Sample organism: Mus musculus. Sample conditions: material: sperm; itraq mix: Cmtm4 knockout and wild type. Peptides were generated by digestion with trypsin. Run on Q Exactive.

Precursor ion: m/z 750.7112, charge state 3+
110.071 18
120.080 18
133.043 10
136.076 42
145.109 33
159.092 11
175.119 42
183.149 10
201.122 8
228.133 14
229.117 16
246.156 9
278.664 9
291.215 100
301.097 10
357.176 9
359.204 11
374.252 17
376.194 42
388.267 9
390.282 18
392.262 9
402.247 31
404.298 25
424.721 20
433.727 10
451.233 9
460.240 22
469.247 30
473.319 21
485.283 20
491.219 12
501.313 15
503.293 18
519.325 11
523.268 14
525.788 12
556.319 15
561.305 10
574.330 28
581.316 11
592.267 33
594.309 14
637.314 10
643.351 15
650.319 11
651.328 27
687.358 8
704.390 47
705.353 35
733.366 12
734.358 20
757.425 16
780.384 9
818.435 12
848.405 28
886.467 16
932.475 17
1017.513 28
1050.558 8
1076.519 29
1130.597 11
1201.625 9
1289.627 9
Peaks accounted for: imm. C(cam) (133.043), tag ion (145.109), y1 (175.119), LEN internal (357.176), a3 (374.252), y3 (376.194), b3 (402.247), b4-H2O (485.283), y4 (491.219), b4 (503.293), b5-H2O (556.319), b5 (574.330), y5 (592.267), y6 (705.353), b6 (734.358), y7 (818.435), b7 (848.405), y8 (932.475), b9 (1076.519), y11 (1289.627)
Leading candidate: [iTRAQ4plex]-SAVTAC[Carbamidomethyl]NLDLENLITDSNR (confidence 0.99)
Modified residues: an iTRAQ 4-plex tag on the N-terminus and carbamidomethylation on C6
Molecular formula: C89[13C]3H156N27[15N]O35S
Error: +1.7 ppm
Cleavages seen: 14 of 18
Protein's organism: Mus musculus
Neutral mass: 2249.112 Da
Cleavage: one end was not made by the enzyme
Residues the ladder does not order: S1-V3, L10-E11, S17-N18